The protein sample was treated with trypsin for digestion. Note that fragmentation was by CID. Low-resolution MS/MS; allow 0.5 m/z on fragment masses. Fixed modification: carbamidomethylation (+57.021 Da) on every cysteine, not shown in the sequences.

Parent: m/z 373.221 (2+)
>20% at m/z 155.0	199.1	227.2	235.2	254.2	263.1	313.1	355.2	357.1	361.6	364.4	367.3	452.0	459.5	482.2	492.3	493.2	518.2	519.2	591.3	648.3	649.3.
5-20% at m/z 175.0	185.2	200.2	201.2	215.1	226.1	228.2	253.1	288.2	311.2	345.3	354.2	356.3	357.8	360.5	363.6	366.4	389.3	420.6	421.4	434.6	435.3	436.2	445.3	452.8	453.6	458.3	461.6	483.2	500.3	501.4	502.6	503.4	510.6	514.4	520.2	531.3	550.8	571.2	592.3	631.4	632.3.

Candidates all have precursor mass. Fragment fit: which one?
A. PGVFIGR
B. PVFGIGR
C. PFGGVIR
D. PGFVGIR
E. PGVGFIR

It's E: PGVGFIR.

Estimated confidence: high
Fragment annotation: 155.0 b2, 175.0 y1, 226.1 a3, 254.2 b3, 288.2 y2, 311.2 b4, 364.4 prec-H2O(2+), 435.3 y3, 436.2 y3 13C, 458.3 b5, 492.3 y4, 493.2 y4 13C, 571.2 b6, 591.3 y5, 592.3 y5 13C, 648.3 y6, 649.3 y6 13C